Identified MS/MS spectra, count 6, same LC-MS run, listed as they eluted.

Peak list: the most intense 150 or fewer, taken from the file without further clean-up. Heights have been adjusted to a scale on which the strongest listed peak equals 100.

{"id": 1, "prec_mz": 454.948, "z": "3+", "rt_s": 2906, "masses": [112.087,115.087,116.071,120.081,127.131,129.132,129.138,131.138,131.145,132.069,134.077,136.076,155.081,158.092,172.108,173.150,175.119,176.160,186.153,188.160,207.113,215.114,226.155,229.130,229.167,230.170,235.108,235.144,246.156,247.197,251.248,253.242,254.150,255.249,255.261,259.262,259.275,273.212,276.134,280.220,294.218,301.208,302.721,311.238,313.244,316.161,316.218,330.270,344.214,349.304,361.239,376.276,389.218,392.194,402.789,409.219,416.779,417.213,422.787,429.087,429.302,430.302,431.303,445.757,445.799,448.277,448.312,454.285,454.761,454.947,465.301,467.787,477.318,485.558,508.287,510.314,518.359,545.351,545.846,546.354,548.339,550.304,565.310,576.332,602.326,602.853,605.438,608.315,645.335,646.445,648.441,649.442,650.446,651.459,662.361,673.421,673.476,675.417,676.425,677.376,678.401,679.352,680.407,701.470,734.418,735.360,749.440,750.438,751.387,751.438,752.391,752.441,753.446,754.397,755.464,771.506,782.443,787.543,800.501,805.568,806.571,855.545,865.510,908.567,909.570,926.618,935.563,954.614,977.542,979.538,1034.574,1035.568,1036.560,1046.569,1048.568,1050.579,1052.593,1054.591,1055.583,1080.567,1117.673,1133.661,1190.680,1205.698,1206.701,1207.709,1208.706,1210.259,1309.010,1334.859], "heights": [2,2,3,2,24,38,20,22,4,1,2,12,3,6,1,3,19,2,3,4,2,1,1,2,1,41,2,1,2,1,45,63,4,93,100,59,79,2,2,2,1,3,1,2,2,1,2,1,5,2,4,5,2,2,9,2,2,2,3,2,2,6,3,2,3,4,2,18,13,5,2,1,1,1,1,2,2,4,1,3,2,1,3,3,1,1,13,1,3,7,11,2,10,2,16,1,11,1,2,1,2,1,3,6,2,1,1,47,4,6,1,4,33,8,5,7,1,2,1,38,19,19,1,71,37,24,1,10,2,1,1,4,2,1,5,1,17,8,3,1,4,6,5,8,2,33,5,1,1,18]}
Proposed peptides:
1) [+229.1629]-NK[+229.1629]PGVYAR	strong, 90%
Molecular formula: C56[13C]8H105N15[15N]2O15
Calculated monoisotopic mass: 1361.8185 Da
Fragment assignments: whole tag = 230.170, tag reporter = 129.132, a(5) = 926.618, tag reporter = 127.131, tag reporter = 131.138, tag reporter = 129.138, b(4) = 855.545, y(1) = 175.119, y(6) = 662.361, Imm-Y = 136.076, a(2) = 673.476, b(5) = 954.614, y(1)-NH3 = 158.092, b(2) = 701.470, precursor+++ = 454.947, b(1) = 344.214, tag reporter = 131.145, b(6) = 1117.673, y(6)-NH3 = 645.335, y(5) = 565.310, y(3)-NH3 = 392.194, y(7)++ = 510.314, a(1) = 316.218, y(2) = 246.156, y(2)-NH3 = 229.130, y(3) = 409.219, Imm-R-NH3 = 112.087, y(4) = 508.287

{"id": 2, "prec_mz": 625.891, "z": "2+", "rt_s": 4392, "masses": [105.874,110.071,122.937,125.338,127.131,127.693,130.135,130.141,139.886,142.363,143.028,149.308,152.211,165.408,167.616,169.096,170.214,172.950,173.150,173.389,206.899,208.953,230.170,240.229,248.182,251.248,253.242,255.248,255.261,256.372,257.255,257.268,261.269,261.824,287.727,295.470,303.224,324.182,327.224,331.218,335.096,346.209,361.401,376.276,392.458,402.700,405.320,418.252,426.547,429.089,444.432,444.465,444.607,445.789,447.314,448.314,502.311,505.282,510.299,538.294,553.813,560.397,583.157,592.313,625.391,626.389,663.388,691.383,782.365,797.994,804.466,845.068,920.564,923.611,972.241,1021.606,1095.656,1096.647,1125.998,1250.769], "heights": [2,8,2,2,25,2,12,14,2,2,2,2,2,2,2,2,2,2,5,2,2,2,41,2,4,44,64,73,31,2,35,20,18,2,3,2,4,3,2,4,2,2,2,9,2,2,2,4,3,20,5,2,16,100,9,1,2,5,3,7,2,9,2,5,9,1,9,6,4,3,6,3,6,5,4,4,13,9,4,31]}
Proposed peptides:
1) [+229.1629]-TSSSVLAK[+229.1629]	strong, 90%
Molecular formula: C49[13C]8H101N11[15N]2O17
Calculated monoisotopic mass: 1249.7647 Da
Fragment assignments: whole tag = 230.170, precursor = 1250.769, tag reporter = 127.131, tag reporter = 130.141, tag reporter = 130.135, y(2) = 447.314, a(5) = 663.388, y(1) = 376.276, y(3) = 560.397, y(7) = 920.564, b(6) = 804.466, b(5) = 691.383, b(4) = 592.313, b(3) = 505.282, b(1) = 331.218, a(1) = 303.224, b(2) = 418.252, y(2) isotope = 448.314

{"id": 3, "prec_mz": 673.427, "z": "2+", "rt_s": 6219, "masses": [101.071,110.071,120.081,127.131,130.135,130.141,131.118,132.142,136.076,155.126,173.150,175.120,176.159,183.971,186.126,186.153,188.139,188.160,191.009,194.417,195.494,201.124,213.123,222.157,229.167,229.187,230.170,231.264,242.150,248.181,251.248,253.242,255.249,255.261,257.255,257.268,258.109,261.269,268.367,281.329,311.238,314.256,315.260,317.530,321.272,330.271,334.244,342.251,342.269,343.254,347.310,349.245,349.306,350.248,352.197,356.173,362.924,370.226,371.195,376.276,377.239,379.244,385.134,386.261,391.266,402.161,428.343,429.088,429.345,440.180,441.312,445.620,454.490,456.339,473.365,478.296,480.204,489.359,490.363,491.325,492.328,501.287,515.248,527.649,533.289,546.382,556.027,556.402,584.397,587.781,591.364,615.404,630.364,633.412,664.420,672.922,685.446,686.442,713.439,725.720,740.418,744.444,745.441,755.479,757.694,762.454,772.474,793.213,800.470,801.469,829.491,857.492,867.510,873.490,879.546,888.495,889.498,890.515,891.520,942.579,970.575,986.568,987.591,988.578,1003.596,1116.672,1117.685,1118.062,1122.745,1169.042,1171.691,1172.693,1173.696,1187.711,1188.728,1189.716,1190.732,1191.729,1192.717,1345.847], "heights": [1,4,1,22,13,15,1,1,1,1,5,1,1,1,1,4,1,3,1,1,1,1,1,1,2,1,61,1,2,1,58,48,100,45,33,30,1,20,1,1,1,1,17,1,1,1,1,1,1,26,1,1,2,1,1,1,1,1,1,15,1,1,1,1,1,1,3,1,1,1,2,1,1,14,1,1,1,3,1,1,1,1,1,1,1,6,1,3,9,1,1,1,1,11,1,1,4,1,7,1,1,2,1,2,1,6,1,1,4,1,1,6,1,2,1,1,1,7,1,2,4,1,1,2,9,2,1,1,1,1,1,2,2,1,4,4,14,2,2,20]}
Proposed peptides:
1) [+229.1629]-LLQESGIK[+229.1629]	very strong, 99%
Molecular formula: C55[13C]8H110N12[15N]2O17
Calculated monoisotopic mass: 1344.8382 Da
Organism: Cyprinodon variegatus
Fragment assignments: whole tag = 230.170, b(1) = 343.254, tag reporter = 127.131, precursor = 1345.847, a(1) = 315.260, tag reporter = 130.141, y(1) = 376.276, b(2) = 456.339, tag reporter = 130.135, y(4) = 633.412, y(7) = 1003.596, b(3) = 584.397, b(4) = 713.439, y(6) = 890.515, b(6) = 857.492, y(3) = 546.382, y(5) = 762.454, b(5) = 800.470, b(7) = 970.575, a(4) = 685.446, a(2) = 428.343, y(2) = 489.359, a(3) = 556.402, y(6)-NH3 = 873.490, a(7) = 942.579, y(5)-H2O = 744.444, a(5) = 772.474, y(7)-NH3 = 986.568, internal QESG = 402.161, y(4)-H2O = 615.404, Imm-Q = 101.071, precursor-H2O++ = 664.420, internal LQE = 371.195, b(5) isotope = 801.469, a(2) isotope = 429.345, y(2) isotope = 490.363, y(5)-H2O isotope = 745.441, y(6) isotope = 891.520

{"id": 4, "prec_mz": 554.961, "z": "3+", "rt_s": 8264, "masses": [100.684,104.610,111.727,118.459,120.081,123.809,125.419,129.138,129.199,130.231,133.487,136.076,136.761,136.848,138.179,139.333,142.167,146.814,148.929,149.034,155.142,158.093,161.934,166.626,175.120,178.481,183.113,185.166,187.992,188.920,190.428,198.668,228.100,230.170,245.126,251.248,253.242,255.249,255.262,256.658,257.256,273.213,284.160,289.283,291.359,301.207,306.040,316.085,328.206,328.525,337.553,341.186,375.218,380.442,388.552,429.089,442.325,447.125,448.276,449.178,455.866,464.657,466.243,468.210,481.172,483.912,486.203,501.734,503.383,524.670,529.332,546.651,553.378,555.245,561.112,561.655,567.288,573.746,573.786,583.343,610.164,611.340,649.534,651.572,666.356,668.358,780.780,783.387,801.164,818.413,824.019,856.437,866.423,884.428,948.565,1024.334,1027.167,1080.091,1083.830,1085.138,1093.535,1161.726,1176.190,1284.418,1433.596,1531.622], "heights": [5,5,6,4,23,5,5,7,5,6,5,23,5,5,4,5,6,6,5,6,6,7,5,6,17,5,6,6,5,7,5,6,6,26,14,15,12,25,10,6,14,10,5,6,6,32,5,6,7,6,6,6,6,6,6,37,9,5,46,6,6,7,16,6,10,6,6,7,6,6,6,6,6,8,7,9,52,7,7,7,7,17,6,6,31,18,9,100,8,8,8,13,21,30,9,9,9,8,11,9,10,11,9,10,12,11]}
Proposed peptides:
1) [+229.1629]-AFYGDTLVTGFSR	very strong, 99%
Molecular formula: C74[13C]4H116N17[15N]O22
Calculated monoisotopic mass: 1661.8616 Da
Organism: Cyprinodon variegatus
Fragment assignments: b(5) = 783.387, y(5) = 567.288, b(2) = 448.276, b(1) = 301.207, y(6) = 666.356, b(6) = 884.428, whole tag = 230.170, Imm-Y = 136.076, Imm-F = 120.081, b(6)-H2O = 866.423, b(4) = 668.358, y(1) = 175.120, b(3) = 611.340, y(4) = 466.243, y(2)-NH3 = 245.126, a(6) = 856.437, a(1) = 273.213, tag reporter = 129.138, a(3) = 583.343, y(1)-NH3 = 158.093

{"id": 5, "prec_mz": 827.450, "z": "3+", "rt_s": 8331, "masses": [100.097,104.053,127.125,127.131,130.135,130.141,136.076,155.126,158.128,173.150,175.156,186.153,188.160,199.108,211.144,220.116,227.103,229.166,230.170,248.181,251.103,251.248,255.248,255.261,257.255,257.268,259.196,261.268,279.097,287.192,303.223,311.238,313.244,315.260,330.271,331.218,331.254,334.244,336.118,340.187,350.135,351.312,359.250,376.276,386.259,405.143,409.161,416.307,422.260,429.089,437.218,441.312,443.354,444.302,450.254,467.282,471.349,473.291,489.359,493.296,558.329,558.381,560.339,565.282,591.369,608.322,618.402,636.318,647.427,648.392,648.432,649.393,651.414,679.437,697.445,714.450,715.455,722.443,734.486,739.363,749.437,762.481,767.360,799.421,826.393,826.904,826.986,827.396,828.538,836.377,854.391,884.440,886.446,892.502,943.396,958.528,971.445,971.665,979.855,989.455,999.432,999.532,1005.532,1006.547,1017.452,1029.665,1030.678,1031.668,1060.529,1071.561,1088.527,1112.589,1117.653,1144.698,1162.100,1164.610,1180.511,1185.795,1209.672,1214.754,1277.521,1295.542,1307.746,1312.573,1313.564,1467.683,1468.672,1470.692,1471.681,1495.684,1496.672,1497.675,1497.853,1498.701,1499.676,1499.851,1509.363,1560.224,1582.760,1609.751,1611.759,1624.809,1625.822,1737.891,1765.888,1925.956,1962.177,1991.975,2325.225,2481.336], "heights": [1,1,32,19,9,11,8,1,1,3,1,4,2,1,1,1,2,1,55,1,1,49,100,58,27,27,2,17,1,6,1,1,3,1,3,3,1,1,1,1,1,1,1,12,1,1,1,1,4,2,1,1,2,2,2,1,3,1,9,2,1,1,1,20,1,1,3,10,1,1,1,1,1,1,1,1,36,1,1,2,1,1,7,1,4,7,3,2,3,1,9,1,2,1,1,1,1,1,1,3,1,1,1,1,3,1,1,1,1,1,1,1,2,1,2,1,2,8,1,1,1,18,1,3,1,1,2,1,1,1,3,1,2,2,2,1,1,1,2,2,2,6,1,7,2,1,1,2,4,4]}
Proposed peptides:
1) [+229.1629]-GYDAMSYYDK[+229.1629]IPELK[+229.1629]	very strong, 99%
Molecular formula: C106[13C]12H181N20[15N]3O32S
Calculated monoisotopic mass: 2479.3277 Da
Organism: Cyprinodon variegatus
Fragment assignments: whole tag = 230.170, y(4) = 715.455, tag reporter = 127.125, b(3) = 565.282, tag reporter = 127.131, b(9) = 1295.542, y(1) = 376.276, tag reporter = 130.141, b(4) = 636.318, b(6) = 854.391, tag reporter = 130.135, y(2) = 489.359, Imm-Y = 136.076, y(6) = 1185.795, a(11) = 1737.891, b(5) = 767.360, b(1) = 287.192, a(2) = 422.260, a(6) = 826.393, y(2)-H2O = 471.349, a(7) = 989.455, y(3) = 618.402, b(7) = 1017.452, b(11) = 1765.888, a(5) = 739.363, b(2) = 450.254, b(8) = 1180.511, a(6) isotope = 827.396, b(13) = 1991.975, a(1) = 259.196, b(6)-H2O = 836.377, a(4) = 608.322, y(4)-H2O = 697.445, internal YDK[+229.1629]I = 749.437, internal IPE = 340.187, Imm-M = 104.053, internal YYDK[+229.1629] = 799.421, y(12)++ = 958.528, internal YDA = 350.135, y(1)-NH3 = 359.250, internal DAMS = 405.143

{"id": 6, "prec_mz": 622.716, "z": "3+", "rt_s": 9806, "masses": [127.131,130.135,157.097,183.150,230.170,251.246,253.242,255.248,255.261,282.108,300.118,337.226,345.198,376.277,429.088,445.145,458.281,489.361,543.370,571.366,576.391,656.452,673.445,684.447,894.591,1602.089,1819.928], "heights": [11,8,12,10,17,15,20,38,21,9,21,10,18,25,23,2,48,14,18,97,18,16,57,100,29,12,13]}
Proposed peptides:
1) [+229.1629]-DLLLPIPSDPSLK[+229.1629]	very strong, 99%
Molecular formula: C81[13C]8H150N16[15N]2O24
Calculated monoisotopic mass: 1865.1279 Da
Fragment assignments: b(4) = 684.447, b(3) = 571.366, y(4) = 673.445, b(2) = 458.281, b(6) = 894.591, y(1) = 376.277, internal PSD = 300.118, y(3) = 576.391, b(1) = 345.198, a(3) = 543.370, whole tag = 230.170, a(4) = 656.452, y(2) = 489.361, tag reporter = 127.131, y(4)++ = 337.226, internal PSD-H2O = 282.108, tag reporter = 130.135

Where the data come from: The sample is from Cyprinodon variegatus. Sample details: run type: fraction series; material: liver; sex: male; TMT mix: 5 ethinyl estradiol 100 ng/L pools and 5 solvent control (DMSO) pools; time: 7 days exposure. Enzyme used for proteolysis: trypsin. MS/MS acquired on LTQ Orbitrap Elite.